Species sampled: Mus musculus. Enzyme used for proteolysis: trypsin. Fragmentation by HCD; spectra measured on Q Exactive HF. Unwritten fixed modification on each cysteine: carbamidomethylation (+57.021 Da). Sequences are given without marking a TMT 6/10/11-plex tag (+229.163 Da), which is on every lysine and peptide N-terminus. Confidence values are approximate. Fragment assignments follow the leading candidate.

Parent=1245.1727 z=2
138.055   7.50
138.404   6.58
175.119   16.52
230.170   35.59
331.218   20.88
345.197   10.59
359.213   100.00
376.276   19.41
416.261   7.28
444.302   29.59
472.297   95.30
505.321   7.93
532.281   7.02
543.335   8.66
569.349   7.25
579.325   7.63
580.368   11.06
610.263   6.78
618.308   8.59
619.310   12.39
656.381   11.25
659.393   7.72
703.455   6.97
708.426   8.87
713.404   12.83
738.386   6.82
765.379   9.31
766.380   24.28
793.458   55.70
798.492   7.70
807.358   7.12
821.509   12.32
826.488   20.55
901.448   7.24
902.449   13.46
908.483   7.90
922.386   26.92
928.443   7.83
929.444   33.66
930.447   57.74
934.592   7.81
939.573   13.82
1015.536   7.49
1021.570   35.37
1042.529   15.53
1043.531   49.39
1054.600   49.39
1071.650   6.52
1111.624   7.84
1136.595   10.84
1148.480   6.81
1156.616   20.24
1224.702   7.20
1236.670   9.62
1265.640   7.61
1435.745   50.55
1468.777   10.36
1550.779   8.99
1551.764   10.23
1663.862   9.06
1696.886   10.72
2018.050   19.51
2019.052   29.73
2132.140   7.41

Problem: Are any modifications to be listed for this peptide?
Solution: No modification to report.

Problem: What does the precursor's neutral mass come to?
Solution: Using (m/z − 1.00728) × 2, the mass is 2488.331 Da.

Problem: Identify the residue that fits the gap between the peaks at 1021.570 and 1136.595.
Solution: Gap of 115.025 observed, consistent with residue mass 115.027 for aspartate (D).

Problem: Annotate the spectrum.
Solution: y1+ +R at 175.119; y3+ +LQ at 416.261; y4+ +Y at 579.325; y6+ +TL at 793.458; y7+ +D at 908.483; y8+ +L at 1021.570; y9+ +D at 1136.595; y10+ +E at 1265.640; y12+ +GL at 1435.745; y13+ +D at 1550.779; y14+ +L at 1663.862; y18+ at 2018.050; b1+ +E at 359.213; b2+ +L at 472.297; b3+ +P at 569.349; b4+ +S at 656.381; b5+ +G at 713.404; b6+ +L at 826.488; b7+ +L at 939.573; b8+ +D at 1054.600; b9+ +G at 1111.624; b10+ +L at 1224.702; b12+ +ED at 1468.777; b14+ +LD at 1696.886; a1+ at 331.218; a2+ at 444.302; a6+ at 798.492; prec-NH3++ at 1236.670; whole tag at 230.170; y18+ iso1 at 2019.052

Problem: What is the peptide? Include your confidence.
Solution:
1. ELPSGLLDGLEDLDTLYLQR: 0.99

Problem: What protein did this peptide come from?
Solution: Platelet glycoprotein Ib alpha chain (Gp1ba, O35930), residues 178 to 197.

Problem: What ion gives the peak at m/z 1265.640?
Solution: You are looking at y10+ at m/z 1265.640, which corresponds to the last 10 residues (EDLDTLYLQR), charge 1+.

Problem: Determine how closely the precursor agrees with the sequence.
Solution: The calculated m/z is 1245.1705, so the error is +1.8 ppm.

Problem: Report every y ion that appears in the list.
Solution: y1, y3, y4, y6, y7, y8, y9, y10, y12, y13, y14 and y18.